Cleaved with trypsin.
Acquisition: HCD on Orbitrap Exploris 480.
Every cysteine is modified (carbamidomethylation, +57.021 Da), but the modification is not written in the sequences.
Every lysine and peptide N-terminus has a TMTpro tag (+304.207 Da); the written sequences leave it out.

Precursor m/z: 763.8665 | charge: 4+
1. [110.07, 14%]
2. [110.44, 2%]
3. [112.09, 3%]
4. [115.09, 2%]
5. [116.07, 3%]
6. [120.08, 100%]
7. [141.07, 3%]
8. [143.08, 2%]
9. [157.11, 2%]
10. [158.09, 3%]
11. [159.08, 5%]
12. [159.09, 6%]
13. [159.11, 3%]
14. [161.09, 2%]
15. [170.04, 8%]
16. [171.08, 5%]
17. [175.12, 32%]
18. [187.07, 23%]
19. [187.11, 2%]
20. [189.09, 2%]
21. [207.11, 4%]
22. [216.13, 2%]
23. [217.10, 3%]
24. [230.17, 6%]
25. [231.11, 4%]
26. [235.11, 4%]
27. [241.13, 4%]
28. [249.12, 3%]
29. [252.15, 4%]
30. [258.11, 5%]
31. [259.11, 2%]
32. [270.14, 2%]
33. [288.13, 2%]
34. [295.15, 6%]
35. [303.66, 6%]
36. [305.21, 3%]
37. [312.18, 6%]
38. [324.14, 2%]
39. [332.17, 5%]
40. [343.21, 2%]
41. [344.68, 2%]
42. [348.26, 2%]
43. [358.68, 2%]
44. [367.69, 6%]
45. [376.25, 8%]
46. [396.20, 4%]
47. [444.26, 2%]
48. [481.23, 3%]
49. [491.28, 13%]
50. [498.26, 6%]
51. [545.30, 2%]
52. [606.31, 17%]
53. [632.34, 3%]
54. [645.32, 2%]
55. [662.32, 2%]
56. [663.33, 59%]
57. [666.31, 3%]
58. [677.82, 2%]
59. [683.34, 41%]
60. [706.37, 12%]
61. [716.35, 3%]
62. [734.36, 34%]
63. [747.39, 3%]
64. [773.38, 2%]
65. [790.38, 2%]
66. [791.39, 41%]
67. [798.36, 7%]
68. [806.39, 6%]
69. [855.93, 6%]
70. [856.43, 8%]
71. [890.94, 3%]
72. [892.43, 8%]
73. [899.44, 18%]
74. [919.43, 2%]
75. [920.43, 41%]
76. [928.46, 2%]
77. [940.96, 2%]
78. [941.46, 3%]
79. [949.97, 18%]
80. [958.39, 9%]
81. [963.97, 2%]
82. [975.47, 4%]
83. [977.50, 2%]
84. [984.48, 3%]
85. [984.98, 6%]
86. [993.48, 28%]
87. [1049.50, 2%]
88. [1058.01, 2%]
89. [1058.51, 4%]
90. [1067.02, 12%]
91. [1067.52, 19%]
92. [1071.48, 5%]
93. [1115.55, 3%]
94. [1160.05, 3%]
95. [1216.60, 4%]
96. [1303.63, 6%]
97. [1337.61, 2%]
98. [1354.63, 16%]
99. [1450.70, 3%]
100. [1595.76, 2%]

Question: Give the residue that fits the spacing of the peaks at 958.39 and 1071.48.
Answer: The two peaks differ by 113.09; this matches leucine or isoleucine (L/I), residue mass 113.08.

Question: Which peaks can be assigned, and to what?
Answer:
imm(H) 110.07
imm(R-NH3) 112.09
imm(F) 120.08
y1-H2O 157.11
y1-NH3 158.09
GE-CO internal 159.08
imm(W) 159.09
SV-CO internal 159.11
ST-CO internal 161.09
ST-H2O internal 171.08
y1 175.12
GE internal 187.07
SV internal 187.11
ST internal 189.09
FS-CO internal 207.11
FS-H2O internal 217.10
FS internal 235.11
AGE internal 258.11
y2-NH3 295.15
tag ion 305.21
y2 312.18
WH internal 324.14
a1 348.26
b1 376.25
SVTR internal 444.26
y3-NH3 481.23
b2 491.28
y3 498.26
b3 606.31
b4-H2O 645.32
b4 663.33
y5-NH3 666.31
y11 2+ 677.82
y5 683.34
a5 706.37
b5-H2O 716.35
b5 734.36
b6-H2O 773.38
b6 791.39
y6 798.36
y13 2+ 806.39
y14 2+ 855.93
y14 2+ isotope 856.43
y15-NH3 2+ 890.94
a7 892.43
y15 2+ 899.44
b7 920.43
y16-H2O 2+ 940.96
y16-NH3 2+ 941.46
y16 2+ 949.97
y7 958.39
y17-H2O 2+ 984.48
y17-NH3 2+ 984.98
y17 2+ 993.48
y18-H2O 2+ 1058.01
y18-NH3 2+ 1058.51
y18 2+ 1067.02
y18 2+ isotope 1067.52
y8 1071.48
y20 2+ 1160.05
y11-NH3 1337.61
y11 1354.63

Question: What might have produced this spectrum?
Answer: ADDGAGEFSTSVTRPSVLCDGQWHR 99%